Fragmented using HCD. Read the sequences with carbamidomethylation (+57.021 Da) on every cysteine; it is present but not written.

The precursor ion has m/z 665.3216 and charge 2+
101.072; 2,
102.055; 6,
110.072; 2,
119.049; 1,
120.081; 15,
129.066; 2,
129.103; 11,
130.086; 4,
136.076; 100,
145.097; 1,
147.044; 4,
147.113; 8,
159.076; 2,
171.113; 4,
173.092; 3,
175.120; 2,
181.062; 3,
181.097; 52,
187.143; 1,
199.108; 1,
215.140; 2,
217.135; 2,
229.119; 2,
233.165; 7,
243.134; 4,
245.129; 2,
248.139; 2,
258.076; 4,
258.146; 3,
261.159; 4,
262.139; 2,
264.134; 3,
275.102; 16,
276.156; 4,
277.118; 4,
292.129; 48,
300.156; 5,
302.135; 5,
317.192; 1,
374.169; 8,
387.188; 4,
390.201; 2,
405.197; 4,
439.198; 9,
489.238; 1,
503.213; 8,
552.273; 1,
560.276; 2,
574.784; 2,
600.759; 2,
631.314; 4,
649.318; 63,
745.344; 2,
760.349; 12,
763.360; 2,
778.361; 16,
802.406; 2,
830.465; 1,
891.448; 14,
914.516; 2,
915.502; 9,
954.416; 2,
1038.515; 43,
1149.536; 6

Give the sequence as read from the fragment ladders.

The precursor ion (m/z 665.3216, charge 2+) has a neutral mass of 1328.629 Da.

y-ion series, C-terminus onward, starting at 19.018 (water plus a proton):
y1 147.113: +128.095 = K
y2 276.156: +129.043 = E
y3 405.197: +129.041 = E
y5 649.318: +244.121 = a gap (could be F + P, or L/I + M, in either order)
y6 778.361: +129.043 = E
y7 891.448: +113.087 = L/I
y8 1038.515: +147.067 = F
Difference between MH+ and the last y ion: 291.12 = a gap (could be Q + Y, in either order)

b series, read from the N-terminus, beginning at a proton (1.007):
b2 292.129: +291.122 = a gap (could be Q + Y, in either order)
b3 439.198: +147.069 = F

Combined: (291.122 Da)FLE(244.121 Da)EEK. These steps give only the mass of each gap. L stands for leucine or isoleucine, which have the same mass.

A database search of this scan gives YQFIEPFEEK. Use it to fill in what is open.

- YQ: calculated 291.122, observed 291.122
- PF: calculated 244.121, observed 244.121
The whole peptide comes to 1328.629 Da, against 1328.629 measured.

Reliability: 99%
What each peak is:
y1	147.113
y2	276.156
y3	405.197
y5	649.318
y6	778.361
y7	891.448
y8	1038.515
b2	292.129
b3	439.198
y1-H2O	129.103
y1-NH3	130.086
y2-H2O	258.146
y3-H2O	387.188
y5-H2O	631.314
y6-H2O	760.349
y9-NH3	1149.536
y9-H2O^2+	574.784
b2-NH3	275.102
a2	264.134
int. IE-CO	215.140
int. PF-CO	217.135
int. FI-CO	233.165
int. IE	243.134
int. PF	245.129
int. FI	261.159
int. FE	277.118
int. EPF	374.169
int. FIE	390.201
int. EPFE	503.213
imm Q	101.072
imm E	102.055
imm F	120.081
imm Y	136.076